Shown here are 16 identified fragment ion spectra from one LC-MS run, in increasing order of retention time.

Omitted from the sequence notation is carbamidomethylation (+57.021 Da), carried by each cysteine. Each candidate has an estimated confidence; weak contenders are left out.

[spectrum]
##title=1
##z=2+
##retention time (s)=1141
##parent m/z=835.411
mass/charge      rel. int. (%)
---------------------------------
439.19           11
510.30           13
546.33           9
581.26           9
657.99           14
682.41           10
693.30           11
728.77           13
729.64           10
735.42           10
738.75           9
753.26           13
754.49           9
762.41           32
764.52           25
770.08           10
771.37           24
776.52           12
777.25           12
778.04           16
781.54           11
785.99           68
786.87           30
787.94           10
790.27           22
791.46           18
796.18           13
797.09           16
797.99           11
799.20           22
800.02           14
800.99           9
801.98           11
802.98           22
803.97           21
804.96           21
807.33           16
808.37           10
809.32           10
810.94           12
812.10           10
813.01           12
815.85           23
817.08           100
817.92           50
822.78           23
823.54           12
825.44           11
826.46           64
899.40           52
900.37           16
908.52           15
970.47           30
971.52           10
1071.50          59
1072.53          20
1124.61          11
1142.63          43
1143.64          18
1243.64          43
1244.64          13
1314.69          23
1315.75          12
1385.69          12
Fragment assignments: 546.33 y4, 762.41 y6, 899.40 y7, 970.47 y8, 1071.50 y9, 1142.63 y10, 1243.64 y11, 1314.69 y12, 657.99 y12(2+), 1385.69 y13, 764.52 y15(2+), 771.37 b10, 908.52 b11, 1124.61 b13, 510.30 b7-18, 581.26 b8-18, 682.41 b9-18, 826.46 parent-18(2+), 900.37 y7+i, 971.52 y8+i, 1072.53 y9+i, 1143.64 y10+i, 1244.64 y11+i, 1315.75 y12+i
Suggested sequence: AAAAAATATAHSEELER (0.99)
Formula: C68H112N22O27
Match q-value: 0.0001
From protein: TATA element modulatory factor 1 TATA binding domain-containing protein (CHLRE_09g400812v5, A0A2K3DF01)
Measured neutral mass: 1668.807 Da

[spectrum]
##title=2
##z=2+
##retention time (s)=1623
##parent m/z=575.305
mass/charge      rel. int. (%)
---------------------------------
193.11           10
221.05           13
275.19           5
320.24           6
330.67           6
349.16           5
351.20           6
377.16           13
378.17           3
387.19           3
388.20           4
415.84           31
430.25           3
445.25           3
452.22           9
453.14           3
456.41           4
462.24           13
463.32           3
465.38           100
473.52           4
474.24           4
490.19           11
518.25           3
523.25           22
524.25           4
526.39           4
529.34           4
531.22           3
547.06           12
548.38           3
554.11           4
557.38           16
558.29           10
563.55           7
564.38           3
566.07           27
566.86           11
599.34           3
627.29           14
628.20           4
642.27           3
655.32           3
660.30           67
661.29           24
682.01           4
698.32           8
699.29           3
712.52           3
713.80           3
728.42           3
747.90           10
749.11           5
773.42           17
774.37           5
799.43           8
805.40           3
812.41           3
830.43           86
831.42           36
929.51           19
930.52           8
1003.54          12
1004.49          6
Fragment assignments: 351.20 y3, 452.22 y4, 523.25 y5, 660.30 y6, 330.67 y6(2+), 773.42 y7, 387.19 y7(2+), 830.43 y8, 415.84 y8(2+), 929.51 y9, 465.38 y9(2+), 547.06 y10(2+), 221.05 b2, 320.24 b3, 377.16 b4, 490.19 b5, 627.29 b6, 698.32 b7, 799.43 b8, 1003.54 b10, 642.27 y6-18, 812.41 y8-18, 193.11 a2, 349.16 a4, 462.24 a5, 599.34 a6, 566.07 parent-18(2+), 378.17 b4+i, 453.14 y4+i, 524.25 y5+i, 628.20 b6+i, 661.29 y6+i, 699.29 b7+i, 774.37 y7+i, 831.42 y8+i, 930.52 y9+i, 1004.49 b10+i
Suggested sequence: GYVGIHATGFK (0.99)
Formula: C54H80N14O14
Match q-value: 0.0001
From protein: RNA helicase (CHLRE_17g719000v5, A8JIJ1)
Measured neutral mass: 1148.595 Da

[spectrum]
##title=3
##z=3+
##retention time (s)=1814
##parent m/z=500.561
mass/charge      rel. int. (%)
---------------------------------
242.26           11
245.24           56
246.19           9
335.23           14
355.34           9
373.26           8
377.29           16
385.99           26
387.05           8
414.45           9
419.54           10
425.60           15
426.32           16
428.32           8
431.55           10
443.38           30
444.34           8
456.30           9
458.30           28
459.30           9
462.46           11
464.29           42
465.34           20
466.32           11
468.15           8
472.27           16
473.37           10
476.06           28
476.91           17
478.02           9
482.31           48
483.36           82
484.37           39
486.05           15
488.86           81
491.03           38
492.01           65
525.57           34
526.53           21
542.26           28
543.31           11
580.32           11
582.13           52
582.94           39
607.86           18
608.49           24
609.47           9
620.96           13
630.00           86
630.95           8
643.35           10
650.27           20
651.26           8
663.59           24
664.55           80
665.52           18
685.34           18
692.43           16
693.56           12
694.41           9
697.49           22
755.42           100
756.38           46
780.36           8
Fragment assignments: 377.29 y3, 464.29 y4, 650.27 y5, 580.32 y9(2+), 630.00 y10(2+), 242.26 b2, 425.60 b7(2+), 663.59 b11(2+), 651.26 y5+i
Suggested sequence: LQVHCPDWSSDR (0.90)
Formula: C63H94N20O21S
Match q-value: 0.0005
From protein: Uncharacterized protein (CHLRE_17g718650v5, A0A2K3CQ53)
Measured neutral mass: 1498.661 Da

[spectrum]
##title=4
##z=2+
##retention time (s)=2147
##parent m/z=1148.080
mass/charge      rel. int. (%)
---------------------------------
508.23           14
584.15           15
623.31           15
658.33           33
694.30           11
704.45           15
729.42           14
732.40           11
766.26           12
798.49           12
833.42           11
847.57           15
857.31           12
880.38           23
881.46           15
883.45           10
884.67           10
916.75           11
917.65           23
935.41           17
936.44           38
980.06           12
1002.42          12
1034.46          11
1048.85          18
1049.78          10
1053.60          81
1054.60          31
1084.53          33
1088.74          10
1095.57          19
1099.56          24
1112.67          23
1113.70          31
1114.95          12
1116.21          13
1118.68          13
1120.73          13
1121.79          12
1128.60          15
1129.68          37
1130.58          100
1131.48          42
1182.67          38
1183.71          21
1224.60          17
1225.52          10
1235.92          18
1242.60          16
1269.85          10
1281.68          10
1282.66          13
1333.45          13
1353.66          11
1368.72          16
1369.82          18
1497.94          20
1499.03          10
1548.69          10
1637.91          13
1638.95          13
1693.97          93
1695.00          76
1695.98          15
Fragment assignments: 658.33 y8, 729.42 y9, 1053.60 y12, 1182.67 y13, 1281.68 y14, 1368.72 y15, 1497.94 y16, 1693.97 y18, 847.57 y18(2+), 798.49 b8, 1113.70 b11, 1242.60 b12, 1637.91 b16, 1095.57 b11-18, 1224.60 b12-18, 1054.60 y12+i, 1183.71 y13+i, 1225.52 b12-18+i, 1499.03 y16+i, 1638.95 b16+i, 1695.00 y18+i
Suggested sequence: TQEATAPVESVEPVQAPASAGAGK (0.90)
Formula: C97H159N27O37
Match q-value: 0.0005
From protein: HP domain-containing protein (CHLRE_12g524400v5, A0A2K3D4C8)
Measured neutral mass: 2294.145 Da

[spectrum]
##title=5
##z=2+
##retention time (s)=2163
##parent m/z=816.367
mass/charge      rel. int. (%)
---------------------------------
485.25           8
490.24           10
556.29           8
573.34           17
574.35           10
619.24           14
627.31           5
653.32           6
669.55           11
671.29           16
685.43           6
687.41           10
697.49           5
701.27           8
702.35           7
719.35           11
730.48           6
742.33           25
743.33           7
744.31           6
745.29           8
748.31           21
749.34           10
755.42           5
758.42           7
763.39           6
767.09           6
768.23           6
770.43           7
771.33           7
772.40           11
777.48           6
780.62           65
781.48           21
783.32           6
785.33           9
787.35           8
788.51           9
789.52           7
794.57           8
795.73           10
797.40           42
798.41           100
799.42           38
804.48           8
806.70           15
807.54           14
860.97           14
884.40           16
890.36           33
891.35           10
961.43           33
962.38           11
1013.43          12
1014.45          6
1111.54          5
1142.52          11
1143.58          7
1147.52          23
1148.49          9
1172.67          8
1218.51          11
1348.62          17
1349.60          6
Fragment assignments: 490.24 y6, 619.24 y7, 748.31 y8, 890.36 y10, 961.43 y11, 1147.52 y12, 1218.51 y13, 745.29 y16(2+), 780.62 y17(2+), 485.25 b6, 671.29 b7, 742.33 b8, 884.40 b10, 1013.43 b11, 1142.52 b12, 653.32 b7-18, 785.33 a9, 743.33 b8+i, 749.34 y8+i, 891.35 y10+i, 962.38 y11+i, 1014.45 b11+i, 1143.58 b12+i, 1148.49 y12+i
Suggested sequence: AAEAAAWAAAEEGGDGGK (0.99)
Formula: C68H102N20O27
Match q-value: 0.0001
From protein: Peptidase S9 prolyl oligopeptidase catalytic domain-containing protein (CHLRE_16g676500v5, A0A2K3CVC6)
Measured neutral mass: 1630.719 Da

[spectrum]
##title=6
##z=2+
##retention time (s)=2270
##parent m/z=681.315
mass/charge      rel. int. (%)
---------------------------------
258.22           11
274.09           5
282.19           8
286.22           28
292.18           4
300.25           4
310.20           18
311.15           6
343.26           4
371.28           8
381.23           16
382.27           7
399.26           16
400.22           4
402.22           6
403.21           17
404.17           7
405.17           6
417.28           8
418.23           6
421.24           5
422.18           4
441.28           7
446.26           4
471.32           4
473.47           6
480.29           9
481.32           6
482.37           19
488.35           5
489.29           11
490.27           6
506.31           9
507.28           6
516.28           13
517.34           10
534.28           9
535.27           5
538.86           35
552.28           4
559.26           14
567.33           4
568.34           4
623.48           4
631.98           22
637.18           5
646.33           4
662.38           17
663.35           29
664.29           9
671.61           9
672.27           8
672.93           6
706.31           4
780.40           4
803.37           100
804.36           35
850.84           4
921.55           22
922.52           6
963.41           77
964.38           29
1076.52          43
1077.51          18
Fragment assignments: 706.31 y5, 803.37 y6, 402.22 y6(2+), 963.41 y7, 482.37 y7(2+), 1076.52 y8, 538.86 y8(2+), 631.98 y9(2+), 286.22 b2, 258.22 a2, 371.28 a3, 381.23 b3-18 or y3-18, 399.26 y3 or b3, 559.26 y4 or b4, 672.27 parent-18(2+), 804.36 y6+i, 964.38 y7+i, 1077.51 y8+i
Suggested sequence: VWICPFCHSR (0.99)
Formula: C61H88N18O14S2
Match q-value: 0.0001
From protein: Protein transport protein SEC23 (CHLRE_03g180850v5, A8JH39)
Measured neutral mass: 1360.615 Da

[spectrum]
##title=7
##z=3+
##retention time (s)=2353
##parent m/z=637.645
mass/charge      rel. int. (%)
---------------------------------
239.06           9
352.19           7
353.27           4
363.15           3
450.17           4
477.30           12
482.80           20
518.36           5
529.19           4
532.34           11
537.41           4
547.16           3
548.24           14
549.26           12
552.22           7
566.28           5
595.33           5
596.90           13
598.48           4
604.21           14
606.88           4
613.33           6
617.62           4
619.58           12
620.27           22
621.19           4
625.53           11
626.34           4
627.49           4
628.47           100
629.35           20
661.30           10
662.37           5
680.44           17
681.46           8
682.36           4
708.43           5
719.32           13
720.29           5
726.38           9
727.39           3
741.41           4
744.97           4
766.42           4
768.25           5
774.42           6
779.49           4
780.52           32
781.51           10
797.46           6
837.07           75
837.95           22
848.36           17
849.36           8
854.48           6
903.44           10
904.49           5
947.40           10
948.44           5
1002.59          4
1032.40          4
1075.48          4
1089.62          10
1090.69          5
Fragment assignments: 450.17 y3, 549.26 y4, 719.32 y6, 848.36 y7, 947.40 y8, 1075.48 y9, 606.88 y10(2+), 680.44 y11(2+), 744.97 y12(2+), 780.52 y13(2+), 837.07 y14(2+), 604.21 y15(3+), 239.06 b2, 352.19 b3, 552.22 b5, 482.80 b8(2+), 532.34 b9(2+), 596.90 b10(2+), 625.53 b11(2+), 720.29 y6+i, 849.36 y7+i, 948.44 y8+i
Suggested sequence: THLAEFHQVEGLVCDR (0.99)
Formula: C82H127N25O26S
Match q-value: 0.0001
From protein: phenylalanine--tRNA ligase (CHLRE_09g389430v5, A8J168)
Measured neutral mass: 1909.913 Da

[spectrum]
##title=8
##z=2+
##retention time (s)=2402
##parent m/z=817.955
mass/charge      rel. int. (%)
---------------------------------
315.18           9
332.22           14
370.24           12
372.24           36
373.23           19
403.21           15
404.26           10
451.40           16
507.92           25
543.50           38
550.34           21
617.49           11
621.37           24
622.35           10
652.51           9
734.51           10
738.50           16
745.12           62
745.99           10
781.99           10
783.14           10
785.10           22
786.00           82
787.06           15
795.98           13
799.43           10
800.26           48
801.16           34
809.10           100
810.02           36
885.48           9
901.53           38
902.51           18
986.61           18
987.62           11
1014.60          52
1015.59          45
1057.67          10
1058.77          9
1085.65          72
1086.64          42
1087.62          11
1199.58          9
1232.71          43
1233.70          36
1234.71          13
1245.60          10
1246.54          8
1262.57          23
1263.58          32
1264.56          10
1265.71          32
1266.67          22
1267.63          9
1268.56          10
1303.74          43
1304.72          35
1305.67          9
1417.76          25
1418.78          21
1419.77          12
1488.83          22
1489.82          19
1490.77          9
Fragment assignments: 332.22 y3, 403.21 y4, 550.34 y5, 621.37 y6, 734.51 y7, 1265.71 y12, 370.24 b4, 738.50 b8, 901.53 b9, 451.40 b9(2+), 1014.60 b10, 507.92 b10(2+), 1085.65 b11, 543.50 b11(2+), 1232.71 b12, 1303.74 b13, 652.51 b13(2+), 1417.76 b14, 1488.83 b15, 745.12 b15(2+), 315.18 y3-17, 986.61 a10, 1057.67 a11, 809.10 parent-18(2+), 622.35 y6+i, 902.51 b9+i, 1086.64 b11+i, 1233.70 b12+i, 1266.67 y12+i, 1304.72 b13+i, 1418.78 b14+i, 1489.82 b15+i
Suggested sequence: AAARPVTAYIAFANAK (0.99)
Formula: C75H119N21O20
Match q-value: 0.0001
From protein: HMG box domain-containing protein (CHLRE_16g672300v5, A8J3F0)
Measured neutral mass: 1633.895 Da

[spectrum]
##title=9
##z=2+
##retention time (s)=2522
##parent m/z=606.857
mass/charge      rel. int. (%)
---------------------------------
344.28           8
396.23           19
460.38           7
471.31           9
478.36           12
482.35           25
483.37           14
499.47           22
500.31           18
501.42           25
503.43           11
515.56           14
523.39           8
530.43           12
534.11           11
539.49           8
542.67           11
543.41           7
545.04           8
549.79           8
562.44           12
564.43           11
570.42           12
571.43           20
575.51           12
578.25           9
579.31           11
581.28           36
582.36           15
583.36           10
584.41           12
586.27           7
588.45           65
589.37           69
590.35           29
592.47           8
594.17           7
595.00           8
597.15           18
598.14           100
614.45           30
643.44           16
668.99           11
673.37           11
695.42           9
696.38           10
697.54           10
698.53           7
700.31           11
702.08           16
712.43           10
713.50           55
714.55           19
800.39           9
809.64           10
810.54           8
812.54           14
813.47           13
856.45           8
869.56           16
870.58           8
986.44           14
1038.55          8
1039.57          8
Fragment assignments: 501.42 y4, 614.45 y5, 713.50 y6, 812.54 y7, 869.56 y8, 344.28 b4, 712.43 b8, 1038.55 b11, 482.35 b6-18, 581.28 b7-18, 695.42 b8-17, 598.14 parent-18(2+), 714.55 y6+i, 870.58 y8+i
Suggested sequence: GANTGVVINVLR (0.99)
Formula: C52H93N17O16
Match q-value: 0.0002
From protein: FAS1 domain-containing protein (CHLRE_16g687742v5, A0A2K3CW59)
Measured neutral mass: 1211.699 Da

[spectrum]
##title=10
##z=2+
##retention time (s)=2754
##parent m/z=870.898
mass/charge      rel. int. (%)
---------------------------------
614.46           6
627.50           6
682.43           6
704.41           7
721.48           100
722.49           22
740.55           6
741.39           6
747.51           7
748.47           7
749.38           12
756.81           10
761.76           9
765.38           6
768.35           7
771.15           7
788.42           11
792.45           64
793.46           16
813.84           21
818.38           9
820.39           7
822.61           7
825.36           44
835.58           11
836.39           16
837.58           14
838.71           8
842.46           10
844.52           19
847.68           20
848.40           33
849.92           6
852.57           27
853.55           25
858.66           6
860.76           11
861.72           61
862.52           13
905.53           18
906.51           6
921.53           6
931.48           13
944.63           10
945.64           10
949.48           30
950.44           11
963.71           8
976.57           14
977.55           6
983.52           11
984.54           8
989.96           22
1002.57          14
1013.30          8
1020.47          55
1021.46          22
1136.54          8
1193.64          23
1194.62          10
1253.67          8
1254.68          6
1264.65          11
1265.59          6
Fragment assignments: 721.48 y6, 792.45 y7, 905.53 y8, 976.57 y9, 1136.54 y10, 1193.64 y11, 1264.65 y12, 771.15 y14(2+), 765.38 b7, 836.39 b8, 949.48 b9, 1020.47 b10, 704.41 y6-17, 818.38 b8-18, 931.48 b9-18, 1002.57 b10-18, 921.53 a9, 861.72 parent-18(2+), 722.49 y6+i, 793.46 y7+i, 906.51 y8+i, 950.44 b9+i, 977.55 y9+i, 1021.46 b10+i, 1194.62 y11+i, 1265.59 y12+i
Suggested sequence: EAFEAGCALAPDNTFK (0.99)
Formula: C76H113N19O26S
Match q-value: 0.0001
From protein: Protein SGT1 homolog (CHLRE_12g513600v5, A0A2K3D3K8)
Measured neutral mass: 1739.781 Da

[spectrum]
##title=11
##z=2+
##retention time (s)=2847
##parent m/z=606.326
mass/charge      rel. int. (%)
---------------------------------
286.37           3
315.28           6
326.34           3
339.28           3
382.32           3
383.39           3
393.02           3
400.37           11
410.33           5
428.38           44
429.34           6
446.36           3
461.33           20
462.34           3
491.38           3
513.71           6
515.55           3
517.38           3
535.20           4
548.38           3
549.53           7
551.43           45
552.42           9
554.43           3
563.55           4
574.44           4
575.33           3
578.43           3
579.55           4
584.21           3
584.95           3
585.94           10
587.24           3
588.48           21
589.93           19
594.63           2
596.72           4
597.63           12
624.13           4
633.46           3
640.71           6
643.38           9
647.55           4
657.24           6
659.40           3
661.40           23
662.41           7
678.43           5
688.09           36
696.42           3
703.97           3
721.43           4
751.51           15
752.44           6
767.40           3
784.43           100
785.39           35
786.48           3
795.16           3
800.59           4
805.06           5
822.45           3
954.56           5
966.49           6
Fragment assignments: 461.33 y4, 574.44 y5, 784.43 y7, 954.56 y9, 315.28 b4, 428.38 b5, 751.51 b8, 410.33 b5-18, 400.37 a5, 597.63 parent-18(2+), 429.34 b5+i, 462.34 y4+i, 752.44 b8+i, 785.39 y7+i
Suggested sequence: DAAGLPLLPCGK (0.99)
Formula: C53H90N14O16S
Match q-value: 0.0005
From protein: Copper-containing nitrite reductase (CHLRE_08g360550v5, A0A2K3DGH0)
Measured neutral mass: 1210.637 Da

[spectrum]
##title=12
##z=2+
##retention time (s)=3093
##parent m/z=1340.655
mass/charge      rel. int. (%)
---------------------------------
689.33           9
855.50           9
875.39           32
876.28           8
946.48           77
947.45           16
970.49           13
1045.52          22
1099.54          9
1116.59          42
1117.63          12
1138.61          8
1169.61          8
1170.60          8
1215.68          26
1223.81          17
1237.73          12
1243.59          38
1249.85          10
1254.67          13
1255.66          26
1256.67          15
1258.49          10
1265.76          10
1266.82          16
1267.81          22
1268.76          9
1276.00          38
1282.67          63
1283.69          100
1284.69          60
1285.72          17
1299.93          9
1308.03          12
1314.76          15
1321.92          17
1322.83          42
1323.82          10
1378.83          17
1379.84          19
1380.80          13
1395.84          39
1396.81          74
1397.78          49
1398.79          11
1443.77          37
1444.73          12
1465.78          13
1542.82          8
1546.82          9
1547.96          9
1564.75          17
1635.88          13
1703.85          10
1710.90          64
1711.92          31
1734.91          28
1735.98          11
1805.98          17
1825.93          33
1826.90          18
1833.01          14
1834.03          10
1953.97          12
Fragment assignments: 689.33 y7, 875.39 y9, 946.48 y10, 1045.52 y11, 1116.59 y12, 1215.68 y13, 1314.76 y14, 1443.77 y15, 1542.82 y16, 1710.90 y18, 1825.93 y19, 1953.97 y20, 1255.66 y26(2+), 855.50 b9, 970.49 b10, 1138.61 b12, 1237.73 b13, 1465.78 b15, 1564.75 b16, 1635.88 b17, 1734.91 b18, 1805.98 b19, 1099.54 y12-17, 1546.82 b16-18, 876.28 y9+i, 947.45 y10+i, 1117.63 y12+i, 1444.73 y15+i, 1547.96 b16-18+i, 1711.92 y18+i, 1735.98 b18+i, 1826.90 y19+i
Suggested sequence: VAEADVAAQDPAVEVVAVAGEGEEAGAR (0.90)
Formula: C112H182N32O44
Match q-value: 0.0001
From protein: Plastid lipid-associated protein/fibrillin conserved domain-containing protein (CHLRE_14g611450v5, A0A2K3CX90)
Measured neutral mass: 2679.295 Da

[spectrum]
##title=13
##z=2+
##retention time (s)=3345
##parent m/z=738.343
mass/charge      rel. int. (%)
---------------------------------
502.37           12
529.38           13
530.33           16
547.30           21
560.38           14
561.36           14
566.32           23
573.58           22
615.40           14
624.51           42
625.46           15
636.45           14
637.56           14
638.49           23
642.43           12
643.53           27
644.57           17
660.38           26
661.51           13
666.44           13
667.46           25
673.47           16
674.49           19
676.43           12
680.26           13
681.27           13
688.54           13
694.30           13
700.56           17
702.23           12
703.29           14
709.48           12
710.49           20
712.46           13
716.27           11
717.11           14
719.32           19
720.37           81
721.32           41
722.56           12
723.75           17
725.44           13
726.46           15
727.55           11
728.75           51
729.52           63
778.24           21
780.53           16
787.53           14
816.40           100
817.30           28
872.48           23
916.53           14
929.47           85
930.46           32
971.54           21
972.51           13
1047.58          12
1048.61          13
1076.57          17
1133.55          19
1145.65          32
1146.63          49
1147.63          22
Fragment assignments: 566.32 y4, 816.40 y6, 929.47 y7, 1076.57 y8, 1133.55 y9, 624.51 y10(2+), 547.30 b5, 660.38 b6, 529.38 b5-18, 729.52 parent-18(2+), 661.51 b6+i, 817.30 y6+i, 930.46 y7+i
Suggested sequence: DLNGFLSYDEFR (0.99)
Formula: C67H94N16O22
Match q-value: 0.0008
From protein: Dynein 18 kDa light chain, flagellar outer arm (Q39584)
Measured neutral mass: 1474.671 Da

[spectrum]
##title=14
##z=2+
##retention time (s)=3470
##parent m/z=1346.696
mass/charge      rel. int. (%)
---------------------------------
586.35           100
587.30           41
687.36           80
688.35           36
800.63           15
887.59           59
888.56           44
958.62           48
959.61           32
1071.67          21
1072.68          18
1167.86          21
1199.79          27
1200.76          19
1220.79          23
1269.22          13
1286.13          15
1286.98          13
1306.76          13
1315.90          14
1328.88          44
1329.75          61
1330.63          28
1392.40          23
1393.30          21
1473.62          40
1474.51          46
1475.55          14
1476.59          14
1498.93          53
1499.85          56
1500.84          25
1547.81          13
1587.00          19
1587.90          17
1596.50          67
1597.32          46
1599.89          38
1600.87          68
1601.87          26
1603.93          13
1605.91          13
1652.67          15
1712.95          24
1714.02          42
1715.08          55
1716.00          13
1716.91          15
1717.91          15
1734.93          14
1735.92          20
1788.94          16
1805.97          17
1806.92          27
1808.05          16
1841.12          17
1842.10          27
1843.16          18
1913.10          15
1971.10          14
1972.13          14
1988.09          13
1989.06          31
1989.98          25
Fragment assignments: 586.35 y6, 687.36 y7, 887.59 y9, 958.62 y10, 1071.67 y11, 1199.79 y12, 1328.88 y13, 1498.93 y15, 1599.89 y16, 1712.95 y17, 1841.12 y18, 1734.93 b17, 1805.97 b18, 1603.93 b16-18, 1788.94 b18-17, 1988.09 b20-18, 1989.06 b20-17, 800.63 y8 or y16(2+), 587.30 y6+i, 688.35 y7+i, 959.61 y10+i, 1200.76 y12+i, 1499.85 y15+i, 1989.98 b20-17+i
Suggested sequence: GESVYGSTAQLTGLEQLASLTPGISGR (0.90)
Formula: C115H190N32O42
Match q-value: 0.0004
From protein: Misato Segment II tubulin-like domain-containing protein (CHLRE_01g043700v5, A0A2K3E7N0)
Measured neutral mass: 2691.377 Da

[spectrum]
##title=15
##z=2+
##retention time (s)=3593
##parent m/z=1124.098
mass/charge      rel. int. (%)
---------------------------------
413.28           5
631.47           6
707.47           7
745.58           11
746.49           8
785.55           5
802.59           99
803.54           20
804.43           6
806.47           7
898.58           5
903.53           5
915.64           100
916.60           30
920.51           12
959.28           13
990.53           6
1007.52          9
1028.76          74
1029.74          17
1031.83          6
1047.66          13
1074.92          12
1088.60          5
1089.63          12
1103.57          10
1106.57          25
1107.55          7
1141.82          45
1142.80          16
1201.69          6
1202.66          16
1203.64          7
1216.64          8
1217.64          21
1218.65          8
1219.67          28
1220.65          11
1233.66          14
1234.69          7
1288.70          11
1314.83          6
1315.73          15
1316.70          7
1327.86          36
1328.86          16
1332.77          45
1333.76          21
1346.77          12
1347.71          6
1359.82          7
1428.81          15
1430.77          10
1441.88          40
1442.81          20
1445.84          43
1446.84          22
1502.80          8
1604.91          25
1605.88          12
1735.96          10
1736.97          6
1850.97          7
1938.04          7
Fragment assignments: 631.47 y6, 745.58 y7, 802.59 y8, 915.64 y9, 1028.76 y10, 1141.82 y11, 1327.86 y12, 1441.88 y13, 1604.91 y14, 1735.96 y15, 1850.97 y16, 1938.04 y17, 1074.92 y19(2+), 806.47 b7, 920.51 b8, 1106.57 b9, 1219.67 b10, 1332.77 b11, 1445.84 b12, 1502.80 b13, 785.55 y8-17, 898.58 y9-17, 903.53 b8-17, 1088.60 b9-18, 1089.63 b9-17, 1201.69 b10-18, 1202.66 b10-17, 1314.83 b11-18, 1315.73 b11-17, 1428.81 b12-17, 803.54 y8+i, 916.60 y9+i, 1029.74 y10+i, 1107.55 b9+i, 1142.80 y11+i, 1203.64 b10-17+i, 1220.65 b10+i, 1316.70 b11-17+i, 1328.86 y12+i, 1333.76 b11+i, 1442.81 y13+i, 1446.84 b12+i, 1605.88 y14+i, 1736.97 y15+i
Suggested sequence: VPLSDMYNWLIIGNTQALAK (0.99)
Formula: C103H163N25O29S
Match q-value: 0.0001
From protein: Peptidase C1A papain C-terminal domain-containing protein (CHLRE_01g010832v5, A0A2K3E5G0)
Measured neutral mass: 2246.181 Da

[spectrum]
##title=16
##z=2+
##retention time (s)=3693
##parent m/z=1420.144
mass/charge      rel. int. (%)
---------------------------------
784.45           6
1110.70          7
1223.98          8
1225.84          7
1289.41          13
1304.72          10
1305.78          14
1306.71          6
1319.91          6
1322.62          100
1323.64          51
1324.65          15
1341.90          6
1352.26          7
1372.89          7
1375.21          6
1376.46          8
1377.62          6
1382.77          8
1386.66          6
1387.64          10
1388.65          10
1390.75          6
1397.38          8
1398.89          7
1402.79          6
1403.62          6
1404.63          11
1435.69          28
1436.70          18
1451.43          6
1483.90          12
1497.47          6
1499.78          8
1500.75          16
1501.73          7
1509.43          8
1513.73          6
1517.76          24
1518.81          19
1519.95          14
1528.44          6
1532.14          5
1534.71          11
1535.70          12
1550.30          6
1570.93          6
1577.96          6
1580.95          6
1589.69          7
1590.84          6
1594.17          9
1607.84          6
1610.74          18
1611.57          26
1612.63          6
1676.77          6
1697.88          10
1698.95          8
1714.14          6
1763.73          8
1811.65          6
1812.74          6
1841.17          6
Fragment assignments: 1322.62 y11, 1435.69 y12, 1534.71 y13, 1697.88 y14, 784.45 b6, 1305.78 b10, 1404.63 b11, 1517.76 b12, 1386.66 b11-18, 1387.64 b11-17, 1499.78 b12-18, 1500.75 b12-17, 1306.71 b10+i, 1323.64 y11+i, 1388.65 b11-17+i, 1436.70 y12+i, 1501.73 b12-17+i, 1518.81 b12+i, 1535.70 y13+i, 1698.95 y14+i
Suggested sequence: SEQIYYPFNYVLPSGYMFTFCGR (0.90)
Formula: C134H183N29O36S2
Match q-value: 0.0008
From protein: Galactose oxidase-like Early set domain-containing protein (CHLRE_17g732350v5, A0A2K3CR29)
Measured neutral mass: 2838.273 Da

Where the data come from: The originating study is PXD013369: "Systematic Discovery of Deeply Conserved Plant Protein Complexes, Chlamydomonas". Taxon: Chlamydomonas reinhardtii. Conditions of this sample: run type: fraction series; material: whole cells; fraction: 50. The proteins underwent trypsin digestion. For these spectra the fragmentation method was CID. Low-resolution MS/MS; allow 0.5 m/z on fragment masses.